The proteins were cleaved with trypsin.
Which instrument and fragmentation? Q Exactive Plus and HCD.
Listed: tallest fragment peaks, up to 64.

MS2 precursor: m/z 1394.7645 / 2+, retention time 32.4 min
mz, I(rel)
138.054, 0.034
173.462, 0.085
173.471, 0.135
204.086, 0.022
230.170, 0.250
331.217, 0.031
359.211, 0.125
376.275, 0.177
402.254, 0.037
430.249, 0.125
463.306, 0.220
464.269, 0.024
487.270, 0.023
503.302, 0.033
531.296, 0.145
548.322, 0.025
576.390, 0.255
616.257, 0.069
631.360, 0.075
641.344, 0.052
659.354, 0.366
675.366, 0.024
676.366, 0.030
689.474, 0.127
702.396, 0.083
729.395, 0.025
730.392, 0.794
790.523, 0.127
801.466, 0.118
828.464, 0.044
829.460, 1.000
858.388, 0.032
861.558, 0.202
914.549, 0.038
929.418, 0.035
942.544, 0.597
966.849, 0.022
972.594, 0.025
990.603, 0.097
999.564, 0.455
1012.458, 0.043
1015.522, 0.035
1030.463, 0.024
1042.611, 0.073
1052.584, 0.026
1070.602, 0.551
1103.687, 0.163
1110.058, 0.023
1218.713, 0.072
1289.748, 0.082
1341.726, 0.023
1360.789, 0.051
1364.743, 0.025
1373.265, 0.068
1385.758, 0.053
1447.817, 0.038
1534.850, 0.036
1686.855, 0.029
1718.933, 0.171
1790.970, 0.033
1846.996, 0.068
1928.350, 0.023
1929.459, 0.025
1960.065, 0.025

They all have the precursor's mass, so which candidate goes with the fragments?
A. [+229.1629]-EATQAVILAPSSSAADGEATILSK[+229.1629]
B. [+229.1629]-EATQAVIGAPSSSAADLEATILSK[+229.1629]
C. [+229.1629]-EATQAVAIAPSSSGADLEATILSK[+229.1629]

Answer: B ([+229.1629]-EATQAVIGAPSSSAADLEATILSK[+229.1629]). Matched ions (b and y): 16 for A, 26 for B and 17 for C.

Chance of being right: 0.99
Fragment annotation:
m/z 376.28: y1
m/z 463.31: y2
m/z 576.39: y3
m/z 689.47: y4
m/z 790.52: y5
m/z 861.56: y6
m/z 990.60: y7
m/z 1103.69: y8
m/z 1218.71: y9
m/z 1289.75: y10
m/z 1360.79: y11
m/z 1447.82: y12
m/z 1534.85: y13
m/z 1718.93: y15
m/z 1847.00: y17
m/z 1960.07: y18
m/z 359.21: b1
m/z 430.25: b2
m/z 531.30: b3
m/z 659.35: b4
m/z 730.39: b5
m/z 829.46: b6
m/z 942.54: b7
m/z 999.56: b8
m/z 1070.60: b9
m/z 1341.73: b12
m/z 972.59: y7-H2O
m/z 641.34: b4-H2O
m/z 1052.58: b9-H2O
m/z 331.22: a1
m/z 402.25: a2
m/z 503.30: a3
m/z 631.36: a4
m/z 702.40: a5
m/z 801.47: a6
m/z 914.55: a7
m/z 1042.61: a9
m/z 1385.76: prec-H2O(2+)
m/z 230.17: cleaved tag